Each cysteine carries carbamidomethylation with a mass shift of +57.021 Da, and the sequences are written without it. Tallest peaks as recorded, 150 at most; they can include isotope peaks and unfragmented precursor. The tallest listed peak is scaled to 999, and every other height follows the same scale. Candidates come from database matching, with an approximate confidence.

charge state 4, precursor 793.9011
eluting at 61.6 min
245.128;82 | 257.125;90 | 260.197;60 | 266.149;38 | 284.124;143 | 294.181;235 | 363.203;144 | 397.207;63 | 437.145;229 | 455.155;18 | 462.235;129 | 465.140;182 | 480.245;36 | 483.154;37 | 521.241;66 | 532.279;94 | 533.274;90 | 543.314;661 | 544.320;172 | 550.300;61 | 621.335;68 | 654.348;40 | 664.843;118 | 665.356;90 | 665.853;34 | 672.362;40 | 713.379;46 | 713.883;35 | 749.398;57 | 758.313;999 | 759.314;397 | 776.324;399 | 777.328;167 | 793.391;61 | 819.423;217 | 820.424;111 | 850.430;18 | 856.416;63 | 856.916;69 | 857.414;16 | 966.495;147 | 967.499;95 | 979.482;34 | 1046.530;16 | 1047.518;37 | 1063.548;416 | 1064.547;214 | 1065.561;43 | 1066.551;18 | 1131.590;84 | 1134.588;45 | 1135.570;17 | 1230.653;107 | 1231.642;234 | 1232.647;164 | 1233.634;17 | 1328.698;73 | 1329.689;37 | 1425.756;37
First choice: QPIGTAAQTESKDYKEPPPAPFFEPGELK
Confidence in the match: 0.90
Other candidates: nothing close
Mods: none; Molecular formula: C145H218N34O46; Calculated mass: 3171.5764 Da; Mass error: -0.4 ppm; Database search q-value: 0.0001; Protein's organism: Arabidopsis thaliana; Measured neutral mass: 3171.575 Da; Residues whose order the peaks leave open: Q1-E16, P25-E27, L28-K29
Peak assignments: 543.314 = y5, 1063.548 = y9, 1231.642 = y11, 819.423 = y7, 1064.547 = y9 M+1, 544.320 = y5 M+1, 1232.647 = y11 M+1, 966.495 = y8, 363.203 = internal PPPA, 284.124 = internal EPG, 664.843 = y12^2, 820.424 = y7 M+1, 967.499 = y8 M+1, 532.279 = y9^2, 245.128 = internal PF, 1328.698 = y12, 621.335 = b7-18, 521.241 = internal PFFE, 397.207 = internal PGEL, 550.300 = b6-18, 260.197 = y2, 749.398 = b8-18, 713.379 = y13^2, 1134.588 = y10, 654.348 = y6-18, 672.362 = y6, 266.149 = internal PPA, 1425.756 = y13, 480.245 = b5-17, 713.883 = y13^2 M+1, 979.482 = b10-18, 850.430 = b9-18, 1046.530 = y9-17

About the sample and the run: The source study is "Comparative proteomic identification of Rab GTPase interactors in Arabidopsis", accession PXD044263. The sample derives from Arabidopsis thaliana. Sample conditions: strain: Col-0; material: roots; treatment: naphthyl acetic acid; dose: 5 µM; time: 3 days after treatment (17 days growth); medium: 0.3x Murashige and Skoog, 1% sucrose, liquid; extract: anti-GFP co-immunoprecipitation of crosslinked microsomes. The proteins had been digested by trypsin. Acquisition instrument: Q Exactive.